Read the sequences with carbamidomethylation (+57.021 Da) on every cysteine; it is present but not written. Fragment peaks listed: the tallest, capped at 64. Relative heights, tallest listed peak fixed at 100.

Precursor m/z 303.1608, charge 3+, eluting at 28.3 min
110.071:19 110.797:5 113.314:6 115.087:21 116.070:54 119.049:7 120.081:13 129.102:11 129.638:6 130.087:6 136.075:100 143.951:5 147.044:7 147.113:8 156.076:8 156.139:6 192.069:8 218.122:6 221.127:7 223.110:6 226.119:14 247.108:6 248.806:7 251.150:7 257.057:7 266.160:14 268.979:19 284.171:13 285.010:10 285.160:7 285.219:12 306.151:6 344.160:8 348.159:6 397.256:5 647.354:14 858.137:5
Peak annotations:
y1 +K: 147.113
y2 +H: 284.171
y3 +I: 397.256
y5 +SY: 647.354
y6+++ +P: 248.806
b3 +YPS: 348.159
y1-H2O: 129.102
y1-NH3: 130.087
y2-H2O: 266.160
immonium H: 110.071
immonium Y: 136.075
Potential peptides:
- YPSYIHK - confident
Formula: C44H62N10O11 | Theoretical neutral mass: 906.4600 Da | Precursor error: +0.7 ppm | Share of listed intensity explained: 43% | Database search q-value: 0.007 | Source protein: Serine hydrolase BPHL (BPHL, Q86WA6) | Protein's organism: Homo sapiens | Measured neutral mass: 906.461 Da | Order not shown by the fragments: none

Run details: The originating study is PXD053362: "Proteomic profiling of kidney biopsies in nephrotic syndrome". Sample source (organism): Homo sapiens. Experimental condition: material: laser-microdissected kidney biopsy tissue (FFPE); clinical group: idiopathic nephrotic syndrome. Enzyme used for proteolysis: trypsin. Instrument: Orbitrap Exploris 480, HCD.